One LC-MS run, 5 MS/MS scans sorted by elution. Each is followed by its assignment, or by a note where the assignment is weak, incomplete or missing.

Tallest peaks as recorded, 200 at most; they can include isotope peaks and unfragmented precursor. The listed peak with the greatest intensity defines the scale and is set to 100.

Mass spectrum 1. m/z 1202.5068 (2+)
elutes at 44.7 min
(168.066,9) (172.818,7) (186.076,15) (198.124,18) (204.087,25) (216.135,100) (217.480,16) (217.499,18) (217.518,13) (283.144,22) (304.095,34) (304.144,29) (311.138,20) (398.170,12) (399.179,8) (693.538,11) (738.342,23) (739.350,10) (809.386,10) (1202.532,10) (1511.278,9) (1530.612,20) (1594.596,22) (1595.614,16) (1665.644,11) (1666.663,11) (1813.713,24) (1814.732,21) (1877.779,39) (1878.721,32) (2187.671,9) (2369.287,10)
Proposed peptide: YFSKPDAPIYQC(+57.02)M(+15.99)GC(+57.02)C(+57.02)FSR at M+1 70%; alternatively YFSKPDAP(+15.99)IYQC(+57.02)MGC(+57.02)C(+57.02)FSR at M+1 20%
Observed mass: 2402.999 Da (M+1 peak)
Fragment annotation, taking the likeliest candidate: 1877.779 [y15], 738.342 [b6], 1594.596 [y12], 283.144 [a2], 311.138 [b2], 1595.614 [y12 13C], 398.170 [b3], 1665.644 [y13], 809.386 [b7], 739.350 [b6 13C]

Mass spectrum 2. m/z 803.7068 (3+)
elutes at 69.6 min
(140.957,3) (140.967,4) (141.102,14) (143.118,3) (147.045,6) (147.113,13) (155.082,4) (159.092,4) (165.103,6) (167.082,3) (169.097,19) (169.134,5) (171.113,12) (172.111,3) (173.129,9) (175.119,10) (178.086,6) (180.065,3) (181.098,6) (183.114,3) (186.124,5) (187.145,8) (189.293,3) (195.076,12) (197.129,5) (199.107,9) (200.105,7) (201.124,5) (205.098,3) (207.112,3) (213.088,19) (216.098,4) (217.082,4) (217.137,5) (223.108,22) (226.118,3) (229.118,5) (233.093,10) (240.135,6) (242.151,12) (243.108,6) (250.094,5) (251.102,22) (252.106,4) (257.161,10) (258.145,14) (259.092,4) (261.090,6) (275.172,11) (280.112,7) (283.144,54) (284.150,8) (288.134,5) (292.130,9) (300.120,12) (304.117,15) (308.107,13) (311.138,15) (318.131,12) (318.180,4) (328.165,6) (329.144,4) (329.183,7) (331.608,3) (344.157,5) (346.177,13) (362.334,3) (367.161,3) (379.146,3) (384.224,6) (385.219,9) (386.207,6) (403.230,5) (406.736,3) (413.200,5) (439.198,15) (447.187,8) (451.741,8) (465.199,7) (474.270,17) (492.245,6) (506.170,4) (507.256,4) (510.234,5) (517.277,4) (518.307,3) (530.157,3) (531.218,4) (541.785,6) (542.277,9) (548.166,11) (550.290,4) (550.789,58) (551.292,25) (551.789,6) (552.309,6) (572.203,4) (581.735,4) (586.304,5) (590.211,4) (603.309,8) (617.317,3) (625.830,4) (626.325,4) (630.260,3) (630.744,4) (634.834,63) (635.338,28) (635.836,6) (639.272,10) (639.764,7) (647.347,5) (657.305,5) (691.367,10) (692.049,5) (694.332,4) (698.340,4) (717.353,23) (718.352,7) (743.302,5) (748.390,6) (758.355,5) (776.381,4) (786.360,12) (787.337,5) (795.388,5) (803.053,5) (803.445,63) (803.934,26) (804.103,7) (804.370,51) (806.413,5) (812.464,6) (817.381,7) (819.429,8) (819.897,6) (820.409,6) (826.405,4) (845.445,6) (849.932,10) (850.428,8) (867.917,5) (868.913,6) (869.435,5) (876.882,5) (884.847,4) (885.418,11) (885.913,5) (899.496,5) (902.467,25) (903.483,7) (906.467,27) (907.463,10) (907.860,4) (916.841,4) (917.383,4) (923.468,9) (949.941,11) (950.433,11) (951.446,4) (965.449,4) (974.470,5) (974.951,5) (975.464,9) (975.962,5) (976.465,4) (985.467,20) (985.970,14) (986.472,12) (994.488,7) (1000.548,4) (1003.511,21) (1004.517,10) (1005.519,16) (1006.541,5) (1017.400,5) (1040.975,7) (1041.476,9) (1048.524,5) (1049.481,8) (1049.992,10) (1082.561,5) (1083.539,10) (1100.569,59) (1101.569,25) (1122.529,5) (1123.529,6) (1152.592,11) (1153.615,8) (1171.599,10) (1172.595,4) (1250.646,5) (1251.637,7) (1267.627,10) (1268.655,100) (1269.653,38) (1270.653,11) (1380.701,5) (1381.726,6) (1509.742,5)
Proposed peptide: FYQAEMEELDFVSATEQSRK at M+1 99%
PTMs: none; Explained intensity: 19%; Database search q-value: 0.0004; Observed mass: 2408.099 Da (M+1 peak)
Fragment annotation: 283.144 [a2], 906.467 [y8], 985.467 [y17(2+)], 1005.519 [y9], 439.198 [b3], 311.138 [b2], 258.145 [internal-VSA], 985.970 [y17(2+) 13C], 147.113 [y1], 986.472 [y17(2+) 13C2], 885.418 [y15(2+)], 1152.592 [y10], 949.941 [y16(2+)], 639.272 [b5], 1267.627 [y11], 907.463 [y8 13C], 1049.992 [y18(2+) 13C], 1041.476 [y18-NH3(2+) 13C], 819.429 [y7], 1049.481 [y18(2+)], 284.150 [a2 13C], 1040.975 [y18-NH3(2+)], 819.897 [y14(2+)], 240.135 [internal-VSA-H2O], 748.390 [y6], 1509.742 [y13], 885.913 [y15(2+) 13C], 647.347 [y5], 1122.529 [y19-NH3(2+)], 1380.701 [y12], 510.234 [b4], 657.305 [y17(3+)], 329.144 [internal-QAE], 518.307 [y4]

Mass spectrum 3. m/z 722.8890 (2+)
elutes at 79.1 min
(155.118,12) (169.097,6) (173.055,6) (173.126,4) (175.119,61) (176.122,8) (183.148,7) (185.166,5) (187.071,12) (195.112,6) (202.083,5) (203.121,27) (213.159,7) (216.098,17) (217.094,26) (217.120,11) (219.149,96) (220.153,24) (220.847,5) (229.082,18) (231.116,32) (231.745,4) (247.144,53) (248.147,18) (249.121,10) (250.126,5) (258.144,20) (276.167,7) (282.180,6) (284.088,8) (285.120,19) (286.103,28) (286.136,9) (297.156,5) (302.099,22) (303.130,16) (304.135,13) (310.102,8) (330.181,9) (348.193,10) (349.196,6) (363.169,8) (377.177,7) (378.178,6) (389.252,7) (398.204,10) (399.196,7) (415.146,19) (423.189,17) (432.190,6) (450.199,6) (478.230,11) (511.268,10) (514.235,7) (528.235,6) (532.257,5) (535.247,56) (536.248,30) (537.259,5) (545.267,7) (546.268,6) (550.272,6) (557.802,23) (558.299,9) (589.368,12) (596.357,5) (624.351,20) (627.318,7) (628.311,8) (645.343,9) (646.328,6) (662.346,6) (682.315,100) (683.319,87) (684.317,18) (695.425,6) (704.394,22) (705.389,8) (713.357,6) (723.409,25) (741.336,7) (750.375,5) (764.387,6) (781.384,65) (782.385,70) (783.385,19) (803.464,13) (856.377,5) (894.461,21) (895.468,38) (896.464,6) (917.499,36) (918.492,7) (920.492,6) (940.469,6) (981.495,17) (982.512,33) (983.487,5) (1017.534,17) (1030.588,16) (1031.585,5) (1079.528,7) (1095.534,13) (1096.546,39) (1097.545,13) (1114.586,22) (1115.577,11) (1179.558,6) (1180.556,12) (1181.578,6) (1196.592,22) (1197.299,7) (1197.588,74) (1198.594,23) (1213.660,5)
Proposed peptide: VMVPPAVAFELDR at M+1 75%
Observed mass: 1443.763 Da (M+1 peak)
Fragment annotation: 175.119 [y1], 231.116 [b2], 203.121 [a2], 557.802 [y10(2+)], 1114.586 [y10], 1017.534 [y9], 558.299 [y10(2+) 13C], 330.181 [b3], 176.122 [y1 13C], 920.492 [y8], 1213.660 [y11], 750.375 [y6]

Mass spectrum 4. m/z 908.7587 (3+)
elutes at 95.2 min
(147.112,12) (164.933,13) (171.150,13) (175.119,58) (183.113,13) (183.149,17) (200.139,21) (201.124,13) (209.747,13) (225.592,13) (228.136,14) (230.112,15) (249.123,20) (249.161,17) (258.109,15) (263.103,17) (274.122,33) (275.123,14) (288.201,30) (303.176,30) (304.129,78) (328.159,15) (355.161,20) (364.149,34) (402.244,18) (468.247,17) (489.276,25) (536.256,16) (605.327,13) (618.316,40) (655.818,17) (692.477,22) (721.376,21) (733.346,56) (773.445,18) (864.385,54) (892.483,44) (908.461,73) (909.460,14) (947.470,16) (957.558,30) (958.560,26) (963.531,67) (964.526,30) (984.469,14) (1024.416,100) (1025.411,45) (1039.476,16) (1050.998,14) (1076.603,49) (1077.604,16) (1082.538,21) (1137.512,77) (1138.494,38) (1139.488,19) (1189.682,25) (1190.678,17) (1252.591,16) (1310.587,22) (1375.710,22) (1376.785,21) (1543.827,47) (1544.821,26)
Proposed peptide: QVTKEDFVTFDYILC(+57.02)MDESNLR at M+1 99%
PTMs: carbamidomethylation on C15; Explained intensity: 34%; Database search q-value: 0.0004; Observed mass: 2723.254 Da (M+1 peak)
Fragment annotation: 1024.416 [y8], 1137.512 [y9], 175.119 [y1], 733.346 [y6], 864.385 [y7], 1025.411 [y8 13C], 618.316 [y5], 364.149 [internal-TFD], 288.201 [y2], 489.276 [y4], 200.139 [a2], 402.244 [y3], 655.818 [b11(2+)], 947.470 [b8], 228.136 [b2]

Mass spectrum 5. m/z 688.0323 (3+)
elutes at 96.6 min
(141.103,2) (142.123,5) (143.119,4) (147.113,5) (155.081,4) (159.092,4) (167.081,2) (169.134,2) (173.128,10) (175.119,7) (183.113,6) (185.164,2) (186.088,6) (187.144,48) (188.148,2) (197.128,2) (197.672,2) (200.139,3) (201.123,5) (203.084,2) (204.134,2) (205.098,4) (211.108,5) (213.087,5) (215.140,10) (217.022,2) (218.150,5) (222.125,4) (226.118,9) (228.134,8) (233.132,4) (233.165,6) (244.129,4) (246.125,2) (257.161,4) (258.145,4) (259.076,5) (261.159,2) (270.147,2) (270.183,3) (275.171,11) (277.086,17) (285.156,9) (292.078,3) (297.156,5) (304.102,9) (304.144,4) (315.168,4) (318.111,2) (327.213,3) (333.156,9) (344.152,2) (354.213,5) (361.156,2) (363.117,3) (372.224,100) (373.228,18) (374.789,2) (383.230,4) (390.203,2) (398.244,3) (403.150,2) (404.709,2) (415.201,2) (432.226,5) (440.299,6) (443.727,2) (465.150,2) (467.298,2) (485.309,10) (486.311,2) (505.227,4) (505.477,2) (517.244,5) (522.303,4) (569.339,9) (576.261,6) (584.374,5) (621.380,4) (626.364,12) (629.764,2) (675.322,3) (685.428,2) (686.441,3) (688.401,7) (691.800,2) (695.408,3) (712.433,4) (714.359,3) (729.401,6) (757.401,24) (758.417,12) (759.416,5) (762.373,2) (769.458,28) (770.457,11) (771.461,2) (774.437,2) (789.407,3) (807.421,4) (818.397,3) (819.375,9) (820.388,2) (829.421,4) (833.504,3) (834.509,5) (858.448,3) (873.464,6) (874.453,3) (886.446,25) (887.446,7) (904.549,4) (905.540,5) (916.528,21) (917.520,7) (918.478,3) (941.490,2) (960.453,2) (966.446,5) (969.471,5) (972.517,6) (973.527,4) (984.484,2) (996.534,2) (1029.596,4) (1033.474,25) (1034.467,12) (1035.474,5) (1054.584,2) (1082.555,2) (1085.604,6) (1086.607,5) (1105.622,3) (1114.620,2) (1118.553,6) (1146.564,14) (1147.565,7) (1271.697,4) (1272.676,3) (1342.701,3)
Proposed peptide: (+57.02)-RLLEGMEM(+15.99)IFGQVIPGAK 70%
Observed mass: 2061.075 Da
Fragment annotation: 372.224 [y4], 769.458 [y8], 886.446 [b7], 1033.474 [b8], 757.401 [b6], 916.528 [y9], 373.228 [y4 13C], 277.086 [internal-EM(+15.99)], 1146.564 [b9], 626.364 [b5], 770.457 [y8 13C], 275.171 [y3], 485.309 [y5], 569.339 [b4], 285.156 [internal-GQV], 226.118 [internal-PGA], 333.156 [internal-FGQ], 228.134 [internal-QV], 887.446 [b7 13C], 1147.565 [b9 13C], 440.299 [b3], 186.088 [internal-GQ], 233.165 [internal-IF-CO], 584.374 [y6], 147.113 [y1], 201.123 [y2-NH3], 354.213 [y4-H2O], 432.226 [internal-FGQV], 517.244 [b8(2+)], 218.150 [y2], 259.076 [internal-EM(+15.99)-H2O], 258.145 [y3-NH3], 257.161 [y3-H2O], 205.098 [internal-FG], 155.081 [internal-PG], 712.433 [y7], 327.213 [b2], 200.139 [y2-H2O], 858.448 [a7], 695.408 [y7-NH3], 465.150 [internal-GMEM(+15.99)], 771.461 [y8 13C2], 443.727 [b7(2+)], 261.159 [internal-IF], 318.111 [internal-EGM], 486.311 [y5 13C]

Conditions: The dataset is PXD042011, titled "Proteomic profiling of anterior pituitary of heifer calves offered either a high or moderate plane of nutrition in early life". Sample from Bos taurus. The study asks how an enhanced plane of nutrition in early life affects the anterior pituitary proteome of heifer calves. Calves were fed a high or moderate plane of nutrition from 3 to 21 weeks of age. Anterior pituitary tissue was then harvested for label-free proteomics. Experimental condition: material: anterior pituitary; time: 21 weeks of age. Enzyme: trypsin. Note that the data were acquired on Q Exactive HF with HCD fragmentation.